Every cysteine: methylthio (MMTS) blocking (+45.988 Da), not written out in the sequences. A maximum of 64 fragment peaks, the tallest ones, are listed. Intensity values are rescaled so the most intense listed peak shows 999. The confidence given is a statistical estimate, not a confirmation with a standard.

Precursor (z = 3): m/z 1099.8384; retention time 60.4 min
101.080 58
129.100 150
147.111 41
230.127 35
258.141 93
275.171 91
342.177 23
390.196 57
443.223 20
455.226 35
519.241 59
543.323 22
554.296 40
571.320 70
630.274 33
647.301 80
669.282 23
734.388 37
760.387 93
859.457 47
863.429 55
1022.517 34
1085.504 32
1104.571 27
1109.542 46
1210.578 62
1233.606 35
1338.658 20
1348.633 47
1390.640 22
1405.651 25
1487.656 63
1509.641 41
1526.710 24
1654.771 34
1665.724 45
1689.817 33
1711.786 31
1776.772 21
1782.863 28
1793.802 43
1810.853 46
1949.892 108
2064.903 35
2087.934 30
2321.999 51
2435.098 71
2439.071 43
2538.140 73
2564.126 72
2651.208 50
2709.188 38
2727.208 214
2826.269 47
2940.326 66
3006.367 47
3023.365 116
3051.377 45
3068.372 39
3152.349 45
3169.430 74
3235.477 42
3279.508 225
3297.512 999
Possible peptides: none found
Precursor neutral mass: 3296.493 Da

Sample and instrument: This one is from Acipenser baerii. Comparative proteomic study of eggs and ovarian fluid collected from the same five hormonally stimulated Siberian sturgeon females in the spawning season. The aim was to characterise the protein composition of both materials and identify differentially abundant proteins and their functions. Proteins were subjected to digestion with trypsin. Source instrument: Orbitrap Exploris 480.